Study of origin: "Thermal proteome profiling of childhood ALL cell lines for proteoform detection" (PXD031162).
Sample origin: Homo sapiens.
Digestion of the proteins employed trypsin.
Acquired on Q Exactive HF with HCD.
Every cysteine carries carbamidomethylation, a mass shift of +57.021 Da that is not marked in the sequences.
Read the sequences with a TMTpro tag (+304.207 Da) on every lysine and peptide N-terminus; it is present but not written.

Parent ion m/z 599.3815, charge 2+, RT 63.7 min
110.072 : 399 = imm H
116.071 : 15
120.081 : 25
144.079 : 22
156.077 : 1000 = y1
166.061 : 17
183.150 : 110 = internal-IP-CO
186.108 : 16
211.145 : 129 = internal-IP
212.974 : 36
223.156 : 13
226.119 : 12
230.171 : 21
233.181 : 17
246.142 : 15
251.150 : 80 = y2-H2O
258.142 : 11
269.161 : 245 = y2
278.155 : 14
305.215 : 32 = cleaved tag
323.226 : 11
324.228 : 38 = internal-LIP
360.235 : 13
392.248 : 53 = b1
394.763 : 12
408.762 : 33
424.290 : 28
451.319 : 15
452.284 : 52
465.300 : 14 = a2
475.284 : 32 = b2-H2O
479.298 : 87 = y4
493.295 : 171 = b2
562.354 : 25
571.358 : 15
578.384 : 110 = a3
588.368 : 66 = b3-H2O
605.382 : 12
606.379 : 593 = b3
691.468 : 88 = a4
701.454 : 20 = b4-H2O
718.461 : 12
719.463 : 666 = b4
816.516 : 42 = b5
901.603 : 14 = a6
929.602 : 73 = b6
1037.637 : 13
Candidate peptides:
#1 STLIPILH	99%
Modified residues: only the fixed ones
Formula: C50[13C]7H97N11[15N]2O14
Precursor error: +2.6 ppm
Matched intensity: 90%
Bond coverage: 7 of 7
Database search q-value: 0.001
From protein: Sister chromatid cohesion protein PDS5 homolog A (PDS5A, Q29RF7)
Protein positions: 718-725
Taxon: Homo sapiens
Measured neutral mass: 1196.748 Da
Cleavage: one end was not made by the enzyme